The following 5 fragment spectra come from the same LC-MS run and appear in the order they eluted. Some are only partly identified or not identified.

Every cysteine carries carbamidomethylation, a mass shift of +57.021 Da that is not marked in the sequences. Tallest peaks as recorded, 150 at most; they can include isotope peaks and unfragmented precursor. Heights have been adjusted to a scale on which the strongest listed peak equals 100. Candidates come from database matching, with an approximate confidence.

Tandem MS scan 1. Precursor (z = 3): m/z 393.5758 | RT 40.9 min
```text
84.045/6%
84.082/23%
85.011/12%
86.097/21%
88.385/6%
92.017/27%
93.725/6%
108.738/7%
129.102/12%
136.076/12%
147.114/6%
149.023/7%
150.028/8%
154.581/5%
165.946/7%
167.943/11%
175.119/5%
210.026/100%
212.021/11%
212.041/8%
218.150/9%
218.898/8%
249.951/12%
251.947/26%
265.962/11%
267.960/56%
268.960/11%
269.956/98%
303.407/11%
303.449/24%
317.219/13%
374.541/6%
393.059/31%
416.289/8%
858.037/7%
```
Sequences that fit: {"KKEITYVVAK": "80%"}
Ion assignments: {"84.05": "E-H2O immonium", "84.08": "K-NH3 immonium", "86.10": "L/I immonium", "129.10": "b2²⁺", "136.08": "Y immonium", "147.11": "y1", "218.15": "y2", "317.22": "y3", "416.29": "y4"}

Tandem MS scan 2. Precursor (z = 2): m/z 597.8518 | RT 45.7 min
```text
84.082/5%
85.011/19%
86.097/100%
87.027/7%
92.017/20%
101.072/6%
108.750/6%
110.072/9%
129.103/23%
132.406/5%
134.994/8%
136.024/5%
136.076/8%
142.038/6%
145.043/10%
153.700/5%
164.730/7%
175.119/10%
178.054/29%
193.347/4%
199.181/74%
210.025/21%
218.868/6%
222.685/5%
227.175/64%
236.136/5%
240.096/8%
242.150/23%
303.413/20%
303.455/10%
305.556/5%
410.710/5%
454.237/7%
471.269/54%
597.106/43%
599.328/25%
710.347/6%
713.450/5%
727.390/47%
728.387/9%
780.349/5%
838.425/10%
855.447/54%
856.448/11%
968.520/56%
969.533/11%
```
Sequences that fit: {"IIIQQQPAQR": "90%"}
Precursor mass error: +0.8 ppm
Order not fixed by the main ion series: P7-Q9
Ion assignments: {"86.10": "L/I immonium", "101.07": "Q immonium", "175.12": "y1", "199.18": "a2", "227.18": "b2", "242.15": "int. IQ", "454.24": "y4-NH3", "471.27": "y4", "727.39": "y6", "728.39": "y6 iso1", "838.43": "y7-NH3", "855.45": "y7", "856.45": "y7 iso1", "968.52": "y8"}

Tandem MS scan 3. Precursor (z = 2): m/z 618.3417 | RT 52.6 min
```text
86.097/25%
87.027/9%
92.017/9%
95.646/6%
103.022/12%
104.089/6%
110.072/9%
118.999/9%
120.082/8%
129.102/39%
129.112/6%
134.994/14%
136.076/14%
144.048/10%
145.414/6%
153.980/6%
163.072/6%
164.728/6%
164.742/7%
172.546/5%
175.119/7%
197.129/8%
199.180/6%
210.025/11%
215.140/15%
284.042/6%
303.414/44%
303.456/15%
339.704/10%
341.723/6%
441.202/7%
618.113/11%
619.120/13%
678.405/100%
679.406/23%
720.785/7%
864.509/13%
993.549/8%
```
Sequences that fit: {"ELESVPGVHLR": "75%"}
Ion assignments: {"86.10": "L/I immonium", "110.07": "H immonium", "129.11": "R immonium", "175.12": "y1", "197.13": "int. VP", "215.14": "a2", "339.70": "y6²⁺", "441.20": "b4-H2O", "678.41": "y6", "679.41": "y6 iso1", "864.51": "y8", "993.55": "y9"}

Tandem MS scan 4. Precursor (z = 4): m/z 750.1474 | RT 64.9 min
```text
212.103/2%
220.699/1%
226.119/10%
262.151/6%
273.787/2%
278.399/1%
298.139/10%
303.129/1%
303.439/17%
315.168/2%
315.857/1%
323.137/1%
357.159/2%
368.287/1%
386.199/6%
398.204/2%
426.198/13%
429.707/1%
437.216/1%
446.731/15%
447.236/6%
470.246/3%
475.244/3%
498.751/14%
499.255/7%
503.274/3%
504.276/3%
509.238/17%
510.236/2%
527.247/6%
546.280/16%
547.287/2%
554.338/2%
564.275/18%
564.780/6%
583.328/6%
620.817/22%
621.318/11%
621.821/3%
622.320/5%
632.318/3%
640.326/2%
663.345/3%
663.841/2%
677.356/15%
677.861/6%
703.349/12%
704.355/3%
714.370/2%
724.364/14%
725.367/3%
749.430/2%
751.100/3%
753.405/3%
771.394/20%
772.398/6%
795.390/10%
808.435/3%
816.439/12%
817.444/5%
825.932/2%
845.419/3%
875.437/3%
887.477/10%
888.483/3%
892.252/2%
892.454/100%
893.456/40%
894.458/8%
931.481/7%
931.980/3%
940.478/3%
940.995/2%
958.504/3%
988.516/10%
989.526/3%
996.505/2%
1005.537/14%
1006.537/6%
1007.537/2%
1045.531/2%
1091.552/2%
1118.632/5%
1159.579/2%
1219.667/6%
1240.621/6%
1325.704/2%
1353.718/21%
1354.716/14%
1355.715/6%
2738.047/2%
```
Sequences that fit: {"GPACLHTLYNLLLAPFDDLLPSGASVSR": "45%"}
Ion assignments: {"226.12": "b3", "262.15": "y2", "303.13": "int. SGAS", "315.17": "int. GASV", "499.26": "int. PSGASV", "564.28": "b10²⁺", "564.78": "b10²⁺ iso1", "620.82": "b11²⁺", "621.32": "b11²⁺ iso1", "621.82": "b11²⁺ iso2", "663.35": "y7", "677.36": "b12²⁺", "677.86": "b12²⁺ iso1", "940.48": "b17-NH3²⁺", "1159.58": "b21-NH3²⁺", "1240.62": "b11", "1325.70": "a12", "1353.72": "b12", "1354.72": "b12 iso1", "1355.72": "b12 iso2"}
Probable co-eluting peptide: VQRAVCMLSNTTAIAEAWAR/3 at m/z 750.05, with y4 503.27, y5 632.32, y7 816.44, b7 845.42, y8 887.48, b8 958.50, b9 1045.53

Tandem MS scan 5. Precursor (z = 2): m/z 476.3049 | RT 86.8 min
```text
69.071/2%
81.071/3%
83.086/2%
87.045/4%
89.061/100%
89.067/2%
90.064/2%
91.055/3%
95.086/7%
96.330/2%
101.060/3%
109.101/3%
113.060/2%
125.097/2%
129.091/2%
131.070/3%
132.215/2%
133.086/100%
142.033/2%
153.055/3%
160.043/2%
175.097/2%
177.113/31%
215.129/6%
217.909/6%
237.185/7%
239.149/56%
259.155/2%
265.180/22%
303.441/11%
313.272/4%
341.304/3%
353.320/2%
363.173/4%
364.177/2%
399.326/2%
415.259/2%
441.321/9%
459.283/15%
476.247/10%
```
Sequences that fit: none found

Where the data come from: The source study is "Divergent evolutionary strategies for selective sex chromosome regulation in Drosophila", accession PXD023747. The sample under study is from Drosophila virilis. The proteins underwent trypsin digestion. Acquired on Q Exactive HF with HCD.